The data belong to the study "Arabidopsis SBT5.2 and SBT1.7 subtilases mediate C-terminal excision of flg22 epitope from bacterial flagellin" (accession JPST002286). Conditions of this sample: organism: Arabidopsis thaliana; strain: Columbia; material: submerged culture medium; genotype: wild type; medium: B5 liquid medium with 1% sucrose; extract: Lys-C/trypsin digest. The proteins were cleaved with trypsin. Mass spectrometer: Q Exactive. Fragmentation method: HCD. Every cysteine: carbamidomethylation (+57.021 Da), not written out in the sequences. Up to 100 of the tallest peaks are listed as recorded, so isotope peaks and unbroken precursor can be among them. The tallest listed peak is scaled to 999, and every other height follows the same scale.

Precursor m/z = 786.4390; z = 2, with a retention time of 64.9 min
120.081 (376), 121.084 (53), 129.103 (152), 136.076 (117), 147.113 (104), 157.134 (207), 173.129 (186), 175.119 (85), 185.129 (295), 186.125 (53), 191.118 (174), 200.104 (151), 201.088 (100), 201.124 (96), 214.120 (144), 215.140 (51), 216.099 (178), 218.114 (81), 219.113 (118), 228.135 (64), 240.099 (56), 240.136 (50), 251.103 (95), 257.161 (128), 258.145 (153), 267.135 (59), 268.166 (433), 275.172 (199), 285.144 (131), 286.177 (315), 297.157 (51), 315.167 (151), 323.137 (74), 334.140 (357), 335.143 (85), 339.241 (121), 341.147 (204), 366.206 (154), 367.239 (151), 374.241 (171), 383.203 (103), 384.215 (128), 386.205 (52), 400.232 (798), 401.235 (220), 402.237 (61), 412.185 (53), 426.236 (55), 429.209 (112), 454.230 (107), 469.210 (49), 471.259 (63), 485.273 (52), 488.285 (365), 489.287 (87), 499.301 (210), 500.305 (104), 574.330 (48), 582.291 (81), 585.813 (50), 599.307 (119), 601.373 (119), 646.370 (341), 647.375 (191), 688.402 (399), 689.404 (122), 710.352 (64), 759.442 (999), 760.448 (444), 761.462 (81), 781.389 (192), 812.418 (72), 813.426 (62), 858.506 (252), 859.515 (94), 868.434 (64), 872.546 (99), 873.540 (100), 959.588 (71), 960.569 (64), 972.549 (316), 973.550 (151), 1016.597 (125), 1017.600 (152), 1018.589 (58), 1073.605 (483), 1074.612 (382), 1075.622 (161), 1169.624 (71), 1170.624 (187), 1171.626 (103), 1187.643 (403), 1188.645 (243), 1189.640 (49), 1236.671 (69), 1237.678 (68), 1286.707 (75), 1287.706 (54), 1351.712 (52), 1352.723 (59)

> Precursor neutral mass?
1570.863 Da, obtained as 2 × (m/z − 1.00728).

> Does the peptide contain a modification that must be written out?
No reportable modification.

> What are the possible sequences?
ALTVNTNVASLNVQK
Conf.: high

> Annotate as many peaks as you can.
{"147.11": "y1", "275.17": "y2", "374.24": "y3", "488.29": "y4", "601.37": "y5", "688.40": "y6", "759.44": "y7", "858.51": "y8", "972.55": "y9", "1073.61": "y10", "1187.64": "y11", "1286.71": "y12", "185.13": "b2", "286.18": "b3", "129.10": "y1-H2O", "257.16": "y2-H2O", "258.15": "y2-NH3", "471.26": "y4-NH3", "1169.62": "y11-H2O", "1170.62": "y11-NH3", "585.81": "y11-NH3++", "268.17": "b3-H2O", "367.24": "b4-H2O", "157.13": "a2", "173.13": "internal-TV-CO", "186.13": "internal-VN-CO", "201.12": "internal-TV", "214.12": "internal-VN", "215.14": "internal-LT", "216.10": "internal-NT", "228.14": "internal-LN", "297.16": "internal-TVN-H2O", "315.17": "internal-TVN", "386.21": "internal-TNVA", "429.21": "internal-VNTN", "489.29": "y4 M+1", "689.40": "y6 M+1", "760.45": "y7 M+1", "859.52": "y8 M+1", "973.55": "y9 M+1", "1074.61": "y10 M+1", "1075.62": "y10 M+2", "1171.63": "y11-NH3 M+1", "1188.65": "y11 M+1", "1189.64": "y11 M+2", "1287.71": "y12 M+1"}
Probable second peptide in the scan: FADYGGSLLFVPAGR, charge 2, m/z 785.41; its peaks: y1 175.12, b2 219.11, b3 334.14, y4 400.23, y5 499.30, y6 646.37, y10 1016.60, y12 1236.67, y13 1351.71